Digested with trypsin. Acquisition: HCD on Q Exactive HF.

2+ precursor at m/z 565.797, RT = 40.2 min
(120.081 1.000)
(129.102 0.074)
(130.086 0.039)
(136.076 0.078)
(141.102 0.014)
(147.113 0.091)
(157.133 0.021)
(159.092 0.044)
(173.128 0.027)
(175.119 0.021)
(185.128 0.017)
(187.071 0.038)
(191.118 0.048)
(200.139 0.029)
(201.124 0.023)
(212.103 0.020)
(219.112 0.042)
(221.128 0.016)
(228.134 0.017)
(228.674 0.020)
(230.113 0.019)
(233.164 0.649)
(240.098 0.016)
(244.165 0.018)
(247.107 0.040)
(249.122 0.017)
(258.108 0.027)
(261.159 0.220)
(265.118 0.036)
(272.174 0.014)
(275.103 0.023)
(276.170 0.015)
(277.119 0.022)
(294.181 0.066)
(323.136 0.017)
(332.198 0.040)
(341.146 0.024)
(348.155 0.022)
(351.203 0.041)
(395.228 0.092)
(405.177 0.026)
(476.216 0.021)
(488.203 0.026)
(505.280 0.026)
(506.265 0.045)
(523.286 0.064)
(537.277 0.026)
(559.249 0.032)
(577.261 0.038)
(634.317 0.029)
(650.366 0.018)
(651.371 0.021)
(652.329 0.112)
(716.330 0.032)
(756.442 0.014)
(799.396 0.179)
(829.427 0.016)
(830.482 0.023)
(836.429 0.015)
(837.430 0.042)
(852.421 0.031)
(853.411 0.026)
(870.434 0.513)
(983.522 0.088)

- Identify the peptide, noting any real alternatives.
  1. FLAFEQTFK (0.99)

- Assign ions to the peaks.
  120.081 immonium F
129.102 y1-H2O
130.086 y1-NH3
147.113 y1
157.133 int. LA-CO
185.128 int. LA
191.118 int. AF-CO
212.103 int. QT-H2O
219.112 int. AF
221.128 int. TF-CO
230.113 int. QT
233.164 a2
240.098 int. EQ-H2O
249.122 int. TF
258.108 int. EQ
261.159 b2
276.170 y2-H2O
277.119 int. FE
294.181 y2
332.198 b3
348.155 int. AFE
395.228 y3
405.177 int. FEQ
476.216 int. AFEQ
505.280 y4-H2O
506.265 y4-NH3
523.286 y4
634.317 y5-H2O
652.329 y5
799.396 y6
852.421 y7-H2O
853.411 y7-NH3
870.434 y7
983.522 y8

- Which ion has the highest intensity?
  m/z 120.081 is immonium F: the immonium ion of phenylalanine.

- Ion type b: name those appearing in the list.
  b2 and b3.

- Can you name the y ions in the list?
  y1, y2, y3, y4, y5, y6, y7 and y8.